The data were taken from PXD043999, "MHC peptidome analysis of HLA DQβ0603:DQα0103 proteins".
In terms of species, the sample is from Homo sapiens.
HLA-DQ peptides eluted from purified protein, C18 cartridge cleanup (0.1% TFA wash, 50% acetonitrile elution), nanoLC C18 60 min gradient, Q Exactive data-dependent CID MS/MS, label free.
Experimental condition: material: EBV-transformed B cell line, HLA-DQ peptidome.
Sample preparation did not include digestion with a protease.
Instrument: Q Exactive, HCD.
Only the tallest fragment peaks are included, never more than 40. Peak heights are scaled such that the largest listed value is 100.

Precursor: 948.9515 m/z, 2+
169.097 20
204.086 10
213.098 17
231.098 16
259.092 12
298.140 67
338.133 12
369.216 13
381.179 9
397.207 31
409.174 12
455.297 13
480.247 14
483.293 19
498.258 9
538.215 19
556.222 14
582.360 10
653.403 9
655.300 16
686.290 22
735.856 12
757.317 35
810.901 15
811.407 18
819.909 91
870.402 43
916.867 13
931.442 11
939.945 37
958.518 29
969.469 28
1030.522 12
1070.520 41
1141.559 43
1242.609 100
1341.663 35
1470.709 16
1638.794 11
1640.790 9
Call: EEPAEVTATVLASRDDHG (high)
PTMs: none
Molecular formula: C78H125N23O32
Monoisotopic mass: 1895.8861 Da
Error: +1.2 ppm
Cleavages seen: 11 of 17
Precursor neutral mass: 1895.888 Da
Assignments:
169.097 20 int. PA
204.086 10 ?
213.098 17 y2
231.098 16 a2
259.092 12 b2
298.140 67 int. EPA
338.133 12 b3-H2O
369.216 13 ?
381.179 9 ?
397.207 31 int. PAEV
409.174 12 b4-H2O
455.297 13 ?
480.247 14 ?
483.293 19 ?
498.258 9 int. PAEVT
538.215 19 b5-H2O
556.222 14 b5
582.360 10 ?
653.403 9 ?
655.300 16 b6
686.290 22 y6
735.856 12 y14²⁺
757.317 35 y7
810.901 15 y16-H2O²⁺
811.407 18 y16-NH3²⁺
819.909 91 y16²⁺
870.402 43 y8
916.867 13 ?
931.442 11 ?
939.945 37 parent-H2O²⁺
958.518 29 ?
969.469 28 y9
1030.522 12 ?
1070.520 41 y10
1141.559 43 y11
1242.609 100 y12
1341.663 35 y13
1470.709 16 y14
1638.794 11 y16
1640.790 9 ?